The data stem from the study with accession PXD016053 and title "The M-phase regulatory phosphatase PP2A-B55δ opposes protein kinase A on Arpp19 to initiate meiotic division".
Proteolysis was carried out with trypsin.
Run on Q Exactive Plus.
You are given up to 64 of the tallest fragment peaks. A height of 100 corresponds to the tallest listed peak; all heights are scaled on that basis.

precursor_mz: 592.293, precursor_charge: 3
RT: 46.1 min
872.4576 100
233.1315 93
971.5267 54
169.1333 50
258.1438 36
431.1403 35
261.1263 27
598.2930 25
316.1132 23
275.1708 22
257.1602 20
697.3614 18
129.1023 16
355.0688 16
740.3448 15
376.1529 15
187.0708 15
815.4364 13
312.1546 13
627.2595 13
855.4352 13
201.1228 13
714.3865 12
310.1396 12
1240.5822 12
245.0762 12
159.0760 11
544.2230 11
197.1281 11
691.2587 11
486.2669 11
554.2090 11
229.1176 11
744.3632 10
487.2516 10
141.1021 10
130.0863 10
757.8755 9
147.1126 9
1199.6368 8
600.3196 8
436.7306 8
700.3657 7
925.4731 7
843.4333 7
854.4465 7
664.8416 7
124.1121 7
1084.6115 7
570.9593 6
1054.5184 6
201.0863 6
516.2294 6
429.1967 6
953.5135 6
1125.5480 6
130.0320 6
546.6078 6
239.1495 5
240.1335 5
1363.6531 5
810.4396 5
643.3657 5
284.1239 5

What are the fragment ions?
147.11 → y1
275.17 → y2
487.25 → y4
714.39 → y6
815.44 → y7
872.46 → y8
436.73 → y8++
971.53 → y9
486.27 → y9++
1084.61 → y10
1199.64 → y11
600.32 → y11++
664.84 → y12++
700.37 → y13++
757.88 → y14++
261.13 → b2
376.15 → b3
691.26 → b6
129.10 → y1-H2O
130.09 → y1-NH3
257.16 → y2-H2O
258.14 → y2-NH3
697.36 → y6-NH3
854.45 → y8-H2O
855.44 → y8-NH3
953.51 → y9-H2O
197.13 → b2-CH4SO
312.15 → b3-CH4SO
627.26 → b6-CH4SO
740.34 → b7-CH4SO
233.13 → a2
570.96 → parent-CH4SO+++
159.08 → internal-GT
187.07 → internal-DA
201.09 → internal-AE
201.12 → internal-LD-CO
229.12 → internal-LD
245.08 → internal-ED
316.11 → internal-DAE
429.20 → internal-LDAE
431.14 → internal-DAED

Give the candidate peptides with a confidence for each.
1. M[+15.9949]LDAEDIVGTARPDQK	99%

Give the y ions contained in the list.
y1, y2, y4, y6, y7, y8, y9, y10, y11, y12, y13 and y14.

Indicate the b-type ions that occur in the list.
b2, b3 and b6.